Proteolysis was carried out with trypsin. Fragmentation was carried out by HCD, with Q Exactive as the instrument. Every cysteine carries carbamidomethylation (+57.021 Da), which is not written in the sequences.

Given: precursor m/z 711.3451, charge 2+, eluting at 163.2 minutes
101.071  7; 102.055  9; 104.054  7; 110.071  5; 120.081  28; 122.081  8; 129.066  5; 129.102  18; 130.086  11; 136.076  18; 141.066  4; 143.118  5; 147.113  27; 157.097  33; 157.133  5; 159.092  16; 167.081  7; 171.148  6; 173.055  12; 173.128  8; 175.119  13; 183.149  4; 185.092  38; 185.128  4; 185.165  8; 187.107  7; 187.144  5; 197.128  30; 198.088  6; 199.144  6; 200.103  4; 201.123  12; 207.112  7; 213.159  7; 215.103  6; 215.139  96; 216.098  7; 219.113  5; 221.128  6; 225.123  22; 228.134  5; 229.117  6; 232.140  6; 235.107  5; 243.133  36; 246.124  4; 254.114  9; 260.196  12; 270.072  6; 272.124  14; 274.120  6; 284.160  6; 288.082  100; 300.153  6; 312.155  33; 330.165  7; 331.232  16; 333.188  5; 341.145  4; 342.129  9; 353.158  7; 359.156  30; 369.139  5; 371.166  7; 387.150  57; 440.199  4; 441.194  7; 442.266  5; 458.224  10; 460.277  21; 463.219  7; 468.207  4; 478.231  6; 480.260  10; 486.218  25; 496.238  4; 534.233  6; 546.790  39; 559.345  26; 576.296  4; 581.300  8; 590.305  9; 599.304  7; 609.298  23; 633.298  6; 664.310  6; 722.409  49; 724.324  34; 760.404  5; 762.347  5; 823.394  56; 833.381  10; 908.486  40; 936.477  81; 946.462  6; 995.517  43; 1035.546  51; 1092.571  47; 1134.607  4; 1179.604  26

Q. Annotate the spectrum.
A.
m/z 175.119: y1
m/z 232.140: y2
m/z 333.188: y3
m/z 480.260: y4
m/z 609.298: y5
m/z 724.324: y6
m/z 823.394: y7
m/z 936.477: y8
m/z 1035.546: y9
m/z 1134.607: y10
m/z 173.055: b2
m/z 288.082: b3
m/z 387.150: b4
m/z 486.218: b5
m/z 599.304: b6
m/z 270.072: b3-H2O
m/z 369.139: b4-H2O
m/z 468.207: b5-H2O
m/z 359.156: a4
m/z 458.224: a5
m/z 272.124: int GDV
m/z 102.055: imm. E
m/z 120.081: imm. F

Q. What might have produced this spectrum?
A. DGDVVIVDEFTGR
Reliability: 90%

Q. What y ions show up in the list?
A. y1, y2, y3, y4, y5, y6, y7, y8, y9 and y10.

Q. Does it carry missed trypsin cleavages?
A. No missed sites.

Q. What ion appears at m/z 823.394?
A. The peak at m/z 823.394 belongs to y7, i.e. the last 7 residues (VDEFTGR), charge 1+.